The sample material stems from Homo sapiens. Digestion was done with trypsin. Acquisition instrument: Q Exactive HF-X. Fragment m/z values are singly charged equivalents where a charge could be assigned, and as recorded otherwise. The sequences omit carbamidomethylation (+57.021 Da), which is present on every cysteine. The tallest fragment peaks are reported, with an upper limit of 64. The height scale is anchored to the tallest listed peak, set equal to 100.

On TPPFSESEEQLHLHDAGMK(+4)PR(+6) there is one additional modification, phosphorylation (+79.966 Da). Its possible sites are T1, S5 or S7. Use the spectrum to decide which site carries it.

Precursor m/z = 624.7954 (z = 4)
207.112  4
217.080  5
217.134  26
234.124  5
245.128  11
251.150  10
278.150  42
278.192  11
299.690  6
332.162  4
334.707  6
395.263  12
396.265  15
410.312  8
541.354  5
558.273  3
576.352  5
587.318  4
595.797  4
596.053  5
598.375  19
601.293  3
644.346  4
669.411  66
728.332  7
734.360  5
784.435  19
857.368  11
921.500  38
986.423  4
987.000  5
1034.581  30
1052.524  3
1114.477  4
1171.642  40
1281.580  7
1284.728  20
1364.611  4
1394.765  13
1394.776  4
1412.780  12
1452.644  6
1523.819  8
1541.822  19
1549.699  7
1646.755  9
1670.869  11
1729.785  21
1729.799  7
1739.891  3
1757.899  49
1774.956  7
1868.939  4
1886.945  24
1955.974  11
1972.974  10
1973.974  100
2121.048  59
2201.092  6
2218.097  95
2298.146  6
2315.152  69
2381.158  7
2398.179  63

The ion evidence from y17 at 1973.974, y18 at 2121.048 and y20 at 2315.152 matches a modified T1 and not a modification on S5. Looking at y17 at 1973.974, y18 at 2121.048 and y20 at 2315.152, the match is with T1, not with S7. The modification is located at T1, i.e. T(ph)PPFSESEEQLHLHDAGMK(+4)PR(+6).

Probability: 95%
Identified fragments:
* 217.08 = internal-SE
* 217.13 = internal-PF-CO
* 245.13 = internal-PF
* 251.15 = internal-LH
* 278.15 = b3-H3PO4
* 278.19 = y2
* 299.69 = y5^2
* 332.16 = internal-PFS
* 410.31 = y3
* 541.35 = y4
* 598.38 = y5
* 669.41 = y6
* 728.33 = b7-H3PO4
* 784.44 = y7
* 857.37 = b8-H3PO4
* 921.50 = y8
* 1034.58 = y9
* 1114.48 = b10-H3PO4
* 1171.64 = y10
* 1284.73 = y11
* 1364.61 = b12-H3PO4
* 1394.78 = y12-H2O
* 1412.78 = y12
* 1523.82 = y13-H2O
* 1541.82 = y13
* 1670.87 = y14
* 1729.79 = b15-H3PO4
* 1739.89 = y15-H2O
* 1757.90 = y15
* 1868.94 = y16-H2O
* 1886.95 = y16
* 1955.97 = y17-H2O
* 1973.97 = y17
* 2121.05 = y18
* 2218.10 = y19
* 2315.15 = y20